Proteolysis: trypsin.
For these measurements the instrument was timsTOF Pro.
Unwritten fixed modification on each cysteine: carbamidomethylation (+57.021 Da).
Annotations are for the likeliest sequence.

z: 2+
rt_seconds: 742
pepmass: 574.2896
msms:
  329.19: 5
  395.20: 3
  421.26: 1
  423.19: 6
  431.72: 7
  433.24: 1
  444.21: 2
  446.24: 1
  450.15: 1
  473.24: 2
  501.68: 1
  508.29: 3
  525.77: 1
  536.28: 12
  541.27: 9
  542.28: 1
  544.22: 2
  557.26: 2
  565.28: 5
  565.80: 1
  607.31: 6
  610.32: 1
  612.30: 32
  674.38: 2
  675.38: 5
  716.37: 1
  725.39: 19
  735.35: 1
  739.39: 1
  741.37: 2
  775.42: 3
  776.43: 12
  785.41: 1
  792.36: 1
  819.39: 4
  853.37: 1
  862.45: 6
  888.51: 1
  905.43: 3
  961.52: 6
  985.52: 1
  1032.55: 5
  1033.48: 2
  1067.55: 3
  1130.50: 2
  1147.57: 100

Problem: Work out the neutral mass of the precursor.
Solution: 1146.565 Da, where the mass equals 2 times (m/z − 1.00728).

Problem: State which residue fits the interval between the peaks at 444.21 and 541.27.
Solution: Peak-to-peak difference 97.06; matches proline (P), residue mass 97.05.

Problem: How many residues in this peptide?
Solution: It has 11 residues.

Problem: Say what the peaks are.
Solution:
329.19  y3
444.21  y4
541.27  y5
612.30  y6
725.39  y7
862.45  y8
431.72  y8²⁺
961.52  y9
423.19  b4
536.28  b5
607.31  b6
819.39  b8
395.20  a4
565.28  prec-H2O²⁺
1147.57  prec

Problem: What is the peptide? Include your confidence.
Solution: {"ADVHIAPDGRP": 0.99}

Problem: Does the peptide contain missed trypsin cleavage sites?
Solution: Zero.

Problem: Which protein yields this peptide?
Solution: RRM domain-containing protein (PDIGIT_LOCUS8314, A0A9W4UFY6), residues 245 to 255.